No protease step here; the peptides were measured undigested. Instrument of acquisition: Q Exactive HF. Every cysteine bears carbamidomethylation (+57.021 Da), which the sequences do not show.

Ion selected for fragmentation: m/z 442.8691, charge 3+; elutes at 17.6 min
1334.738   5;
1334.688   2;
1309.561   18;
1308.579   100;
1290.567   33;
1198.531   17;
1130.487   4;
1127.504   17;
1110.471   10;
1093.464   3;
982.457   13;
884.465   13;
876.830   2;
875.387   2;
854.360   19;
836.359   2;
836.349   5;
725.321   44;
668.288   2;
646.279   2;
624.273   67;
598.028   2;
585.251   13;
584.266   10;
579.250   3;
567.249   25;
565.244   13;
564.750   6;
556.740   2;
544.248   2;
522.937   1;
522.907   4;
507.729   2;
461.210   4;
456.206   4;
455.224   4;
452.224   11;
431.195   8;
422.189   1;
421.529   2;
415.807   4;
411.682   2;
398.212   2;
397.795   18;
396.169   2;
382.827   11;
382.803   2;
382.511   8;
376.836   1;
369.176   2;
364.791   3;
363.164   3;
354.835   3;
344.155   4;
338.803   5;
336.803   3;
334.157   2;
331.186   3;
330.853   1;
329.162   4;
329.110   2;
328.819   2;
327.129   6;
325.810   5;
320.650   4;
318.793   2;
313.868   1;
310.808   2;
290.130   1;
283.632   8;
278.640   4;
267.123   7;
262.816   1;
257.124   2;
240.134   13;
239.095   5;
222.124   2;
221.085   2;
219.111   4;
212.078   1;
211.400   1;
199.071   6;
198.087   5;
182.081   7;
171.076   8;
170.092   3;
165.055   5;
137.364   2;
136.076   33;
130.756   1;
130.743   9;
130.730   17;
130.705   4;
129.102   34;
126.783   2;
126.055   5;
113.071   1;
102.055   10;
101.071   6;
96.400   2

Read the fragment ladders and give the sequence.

The precursor's neutral mass is 1325.585 Da, given m/z 442.8691 and charge 3+.

y ladder as read from the C-terminus, with water plus a proton (19.018) as the base:
y1 182.081: +163.063 = Y
y3 452.224: +270.143 = possibly N + R
y4 567.249: +115.025 = D
y5 624.273: +57.024 = G
y6 725.321: +101.048 = T
y7 854.360: +129.039 = E
y8 982.457: +128.097 = K
y10 1198.531: +216.074 = possibly D + T, or E + S
Whole peptide (MH+) minus the last y ion: 128.06 = Q

Putting the steps together: Q[216.074]KETGD[270.143]Y. This is not a full sequence.

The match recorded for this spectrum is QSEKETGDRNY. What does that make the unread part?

The gap of 216.074 is SE, calculated 216.075.
The gap of 270.143 is RN, calculated 270.144.
The peptide's calculated mass is 1325.585 Da.

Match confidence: near certain
Fragment assignments: 624.273 y5; 725.321 y6; 136.076 imm(Y); 567.249 y4; 854.360 y7; 1198.531 y10; 1127.504 b10-H2O; 585.251 b5-NH3; 982.457 y8; 452.224 y3; 584.266 b5-H2O; 102.055 imm(E); 182.081 y1; 199.071 b2-NH3; 101.071 a1; 327.129 b3-H2O; 564.750 b10-NH3++; 198.087 b2-H2O; 836.349 y7-H2O; 455.224 b4-H2O; 456.206 b4-NH3; 363.164 y6++; 507.729 b9-NH3++